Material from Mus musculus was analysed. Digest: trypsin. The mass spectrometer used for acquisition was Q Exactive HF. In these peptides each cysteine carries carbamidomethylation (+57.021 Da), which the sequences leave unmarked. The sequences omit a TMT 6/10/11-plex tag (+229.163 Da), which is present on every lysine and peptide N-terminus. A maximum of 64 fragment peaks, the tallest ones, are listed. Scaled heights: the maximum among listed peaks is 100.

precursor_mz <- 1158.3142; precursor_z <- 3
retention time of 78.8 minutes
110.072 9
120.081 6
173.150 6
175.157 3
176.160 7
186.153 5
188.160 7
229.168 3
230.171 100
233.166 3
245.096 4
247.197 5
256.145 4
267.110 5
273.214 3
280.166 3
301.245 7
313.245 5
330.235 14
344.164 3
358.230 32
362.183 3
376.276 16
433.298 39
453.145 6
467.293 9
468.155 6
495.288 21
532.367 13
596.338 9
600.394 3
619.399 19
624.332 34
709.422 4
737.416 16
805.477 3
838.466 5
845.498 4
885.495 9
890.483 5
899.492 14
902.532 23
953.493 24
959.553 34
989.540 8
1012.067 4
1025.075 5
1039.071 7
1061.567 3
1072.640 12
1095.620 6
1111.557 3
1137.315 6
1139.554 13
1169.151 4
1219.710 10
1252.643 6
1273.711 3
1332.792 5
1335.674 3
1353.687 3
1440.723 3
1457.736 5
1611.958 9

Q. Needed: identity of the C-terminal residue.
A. K (lysine).

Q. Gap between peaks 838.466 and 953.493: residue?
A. The peaks are 115.027 apart, matching aspartate (D) with residue mass 115.027.

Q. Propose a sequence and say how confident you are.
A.
  QHEITDGEITSKPM(ox)VLFLGPWSVGK [confident, 99%]

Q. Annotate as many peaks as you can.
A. 230.171 (intact tag), 433.298 (y2), 624.332 (b3), 959.553 (y7), 358.230 (b1), 953.493 (b6), 902.532 (y6), 495.288 (b2), 619.399 (y4), 376.276 (y1), 737.416 (b4), 899.492 (b12²⁺), 330.235 (a1), 532.367 (y3), 1139.554 (b8), 1072.640 (y8), 1219.710 (y9), 467.293 (a2), 596.338 (a3), 1611.958 (y13-CH4SO), 110.072 (Imm-H), 120.081 (Imm-F), 1252.643 (b9), 1332.792 (y10), 267.110 (HE internal), 838.466 (b5), 890.483 (b12-H2O²⁺), 709.422 (a4), 245.096 (PM(ox) internal), 805.477 (y5), 1440.723 (b11), 1111.557 (a8), 344.164 (PM(ox)V internal), 1353.687 (b10), 1335.674 (b10-H2O)

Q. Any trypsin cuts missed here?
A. None present.

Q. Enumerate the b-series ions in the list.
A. b1, b2, b3, b4, b5, b6, b8, b9, b10, b11 and b12.